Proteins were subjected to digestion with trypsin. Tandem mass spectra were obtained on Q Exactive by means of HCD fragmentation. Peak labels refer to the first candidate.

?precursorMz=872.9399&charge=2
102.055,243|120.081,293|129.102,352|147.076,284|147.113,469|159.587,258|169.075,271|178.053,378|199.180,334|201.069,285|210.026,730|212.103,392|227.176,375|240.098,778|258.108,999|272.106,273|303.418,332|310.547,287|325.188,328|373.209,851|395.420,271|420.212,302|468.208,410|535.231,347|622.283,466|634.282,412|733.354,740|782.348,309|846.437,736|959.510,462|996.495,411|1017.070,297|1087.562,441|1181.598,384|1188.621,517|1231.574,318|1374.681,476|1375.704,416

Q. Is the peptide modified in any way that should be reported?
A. Yes. The peptide carries the following: carbamidomethylation on C11.

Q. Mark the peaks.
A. 147.113 y1; 373.209 y3; 634.282 y5; 733.354 y6; 846.437 y7; 959.510 y8; 1087.562 y9; 1188.621 y10; 1374.681 y12; 258.108 b2; 129.102 y1-18; 240.098 b2-18; 468.208 b4-18; 102.055 a1; 199.180 int(LI-28); 227.176 int(LI)

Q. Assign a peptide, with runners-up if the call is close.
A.
1. EQIDATQLIVC(+57.02)TPEK	99%

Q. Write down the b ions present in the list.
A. b2.